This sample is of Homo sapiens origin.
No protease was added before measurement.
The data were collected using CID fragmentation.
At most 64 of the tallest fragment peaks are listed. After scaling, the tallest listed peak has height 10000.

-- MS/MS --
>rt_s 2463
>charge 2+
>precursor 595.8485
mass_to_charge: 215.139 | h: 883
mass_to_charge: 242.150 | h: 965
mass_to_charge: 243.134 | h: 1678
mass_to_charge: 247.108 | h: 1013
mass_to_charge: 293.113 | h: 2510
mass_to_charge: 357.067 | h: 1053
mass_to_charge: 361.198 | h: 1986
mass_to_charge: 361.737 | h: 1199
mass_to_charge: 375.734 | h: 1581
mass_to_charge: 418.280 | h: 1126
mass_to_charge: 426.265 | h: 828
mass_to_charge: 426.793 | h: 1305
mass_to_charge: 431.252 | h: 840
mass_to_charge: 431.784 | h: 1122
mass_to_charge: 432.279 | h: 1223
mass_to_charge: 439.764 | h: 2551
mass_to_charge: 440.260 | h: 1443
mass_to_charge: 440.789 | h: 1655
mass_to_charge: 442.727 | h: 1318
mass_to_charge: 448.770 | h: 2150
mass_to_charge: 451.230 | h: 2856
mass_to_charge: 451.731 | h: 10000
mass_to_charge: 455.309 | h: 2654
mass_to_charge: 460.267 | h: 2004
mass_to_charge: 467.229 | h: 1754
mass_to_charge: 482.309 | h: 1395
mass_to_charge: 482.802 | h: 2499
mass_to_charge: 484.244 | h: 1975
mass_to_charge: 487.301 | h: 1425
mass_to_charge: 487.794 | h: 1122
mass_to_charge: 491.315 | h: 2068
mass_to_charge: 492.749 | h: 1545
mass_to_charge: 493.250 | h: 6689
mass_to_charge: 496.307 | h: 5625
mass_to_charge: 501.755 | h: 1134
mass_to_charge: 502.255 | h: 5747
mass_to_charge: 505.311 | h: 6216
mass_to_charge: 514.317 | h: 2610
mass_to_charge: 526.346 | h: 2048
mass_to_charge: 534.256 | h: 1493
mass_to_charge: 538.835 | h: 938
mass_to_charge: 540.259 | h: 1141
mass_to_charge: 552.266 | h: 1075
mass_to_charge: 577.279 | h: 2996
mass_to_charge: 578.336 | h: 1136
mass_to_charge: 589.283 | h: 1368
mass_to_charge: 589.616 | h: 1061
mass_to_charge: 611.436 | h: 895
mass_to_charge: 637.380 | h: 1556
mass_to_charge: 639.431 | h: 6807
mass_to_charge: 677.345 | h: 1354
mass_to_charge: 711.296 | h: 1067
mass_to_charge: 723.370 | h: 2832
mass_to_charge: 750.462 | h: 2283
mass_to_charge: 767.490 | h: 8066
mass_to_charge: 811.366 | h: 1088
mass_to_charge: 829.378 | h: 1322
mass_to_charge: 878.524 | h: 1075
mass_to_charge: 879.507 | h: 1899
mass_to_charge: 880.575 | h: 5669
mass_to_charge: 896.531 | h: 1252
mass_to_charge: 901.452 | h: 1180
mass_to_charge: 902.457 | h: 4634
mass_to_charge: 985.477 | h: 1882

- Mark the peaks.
  y_4 (552.266); b_4 (455.309); b_5 +A (526.346); b_6 +I (639.431); b_7 +Q (767.490); b_8 +L (880.575); b_8(2+) (440.789); b_9(2+) +E (505.311); y_2-H2O (293.113); y_4-H2O (534.256); b_7-NH3 (750.462); b_7-NH3(2+) (375.734); b_8-H2O(2+) (431.784); b_8-NH3(2+) (432.279); b_9-H2O(2+) (496.307); a_6 (611.436)

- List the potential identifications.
  GRIKAIQLEY (near certain)

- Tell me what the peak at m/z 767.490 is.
  Assignment for m/z 767.490: b_7, i.e. the first 7 residues (GRIKAIQ), charge 1+.

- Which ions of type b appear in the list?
  b4, b5, b6, b7, b8 and b9.